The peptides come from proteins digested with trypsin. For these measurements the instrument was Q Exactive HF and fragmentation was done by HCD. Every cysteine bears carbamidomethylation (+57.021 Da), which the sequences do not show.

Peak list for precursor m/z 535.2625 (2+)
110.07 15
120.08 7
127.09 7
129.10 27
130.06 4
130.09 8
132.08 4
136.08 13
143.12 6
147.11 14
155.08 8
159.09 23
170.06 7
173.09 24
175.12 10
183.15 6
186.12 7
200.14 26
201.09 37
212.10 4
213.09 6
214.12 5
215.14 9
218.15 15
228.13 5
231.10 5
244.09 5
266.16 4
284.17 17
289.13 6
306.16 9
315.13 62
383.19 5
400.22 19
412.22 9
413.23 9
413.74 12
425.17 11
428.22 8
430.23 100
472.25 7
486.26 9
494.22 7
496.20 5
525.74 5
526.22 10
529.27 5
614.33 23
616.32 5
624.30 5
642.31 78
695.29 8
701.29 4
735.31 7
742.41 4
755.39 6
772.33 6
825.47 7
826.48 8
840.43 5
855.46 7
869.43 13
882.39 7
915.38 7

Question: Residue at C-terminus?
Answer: The residue is lysine (K).

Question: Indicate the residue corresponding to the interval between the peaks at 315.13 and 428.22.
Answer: Observed difference: 113.09. Matching residue: leucine or isoleucine (L/I). Residue mass: 113.08.

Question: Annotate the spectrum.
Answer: 129.10 y1-H2O | 130.09 y1-NH3 | 147.11 y1 | 173.09 a2 | 200.14 y2-H2O | 201.09 b2 | 213.09 internal PD | 218.15 y2 | 228.13 internal NI | 244.09 internal EN | 315.13 b3 | 400.22 a4 | 412.22 y4-H2O | 425.17 internal PDPD | 428.22 b4 | 430.23 y4 | 496.20 internal PDPDA | 624.30 y6-H2O | 642.31 y6 | 755.39 y7 | 869.43 y8

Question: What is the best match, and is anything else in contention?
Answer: AENIPDPDAK
How sure: 99%

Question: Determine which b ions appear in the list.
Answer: b2, b3 and b4.

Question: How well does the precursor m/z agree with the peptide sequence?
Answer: By calculation the m/z is 535.2617, which means an error of +1.6 ppm.

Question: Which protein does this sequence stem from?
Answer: Calreticulin (calr3b, A0A8D3C1W1), residues 242 to 251 (shared; other genes: 2).